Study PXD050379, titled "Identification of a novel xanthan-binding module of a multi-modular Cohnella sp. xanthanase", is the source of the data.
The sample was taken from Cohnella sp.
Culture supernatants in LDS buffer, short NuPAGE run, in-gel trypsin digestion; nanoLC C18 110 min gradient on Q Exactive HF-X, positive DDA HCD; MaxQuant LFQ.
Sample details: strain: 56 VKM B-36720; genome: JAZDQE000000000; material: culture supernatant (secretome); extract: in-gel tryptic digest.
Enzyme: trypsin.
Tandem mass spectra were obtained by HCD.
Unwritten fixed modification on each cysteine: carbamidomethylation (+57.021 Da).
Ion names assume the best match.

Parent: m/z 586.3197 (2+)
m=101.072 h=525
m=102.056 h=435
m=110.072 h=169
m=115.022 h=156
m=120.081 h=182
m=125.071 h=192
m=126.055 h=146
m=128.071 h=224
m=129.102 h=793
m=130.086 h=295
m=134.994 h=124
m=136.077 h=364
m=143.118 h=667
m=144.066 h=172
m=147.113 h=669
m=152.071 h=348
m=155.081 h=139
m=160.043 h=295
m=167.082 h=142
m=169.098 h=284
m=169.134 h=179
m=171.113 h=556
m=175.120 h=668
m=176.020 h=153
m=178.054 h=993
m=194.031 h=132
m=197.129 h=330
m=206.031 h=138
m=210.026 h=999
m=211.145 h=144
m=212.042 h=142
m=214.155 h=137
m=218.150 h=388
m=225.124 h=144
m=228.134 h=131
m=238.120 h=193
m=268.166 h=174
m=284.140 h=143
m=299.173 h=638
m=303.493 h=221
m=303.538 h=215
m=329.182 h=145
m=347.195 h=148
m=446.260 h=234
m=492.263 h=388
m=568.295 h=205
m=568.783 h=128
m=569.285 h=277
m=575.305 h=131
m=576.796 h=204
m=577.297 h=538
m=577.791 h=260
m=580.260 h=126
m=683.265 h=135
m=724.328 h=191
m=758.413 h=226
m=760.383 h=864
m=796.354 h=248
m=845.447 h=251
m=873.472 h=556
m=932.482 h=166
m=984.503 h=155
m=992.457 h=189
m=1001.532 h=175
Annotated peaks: {"y1 +K": 147.113, "y2 +A": 218.150, "y3 +E": 347.195, "y4 +V": 446.260, "y5 +E": 575.305, "y7 +GQ": 760.383, "y8 +I": 873.472, "y9 +Q": 1001.532, "b2 +AV": 171.113, "b3 +Q": 299.173, "y1-H2O": 129.102, "y1-NH3": 130.086, "y3-H2O": 329.182, "y9-NH3": 984.503, "y9-H2O++": 492.263, "a2": 143.118, "imm. Q": 101.072, "imm. E": 102.056}
Suggested sequence: AVQIGQEVEAK
How sure: 99%
PTMs: none | Error: +0.3 ppm | Bonds covered: 8 of 10 | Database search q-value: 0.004 | Observed mass: 1170.625 Da | Specificity: one end was not made by the enzyme | Stretches of unproven order: A1-V2, G5-Q6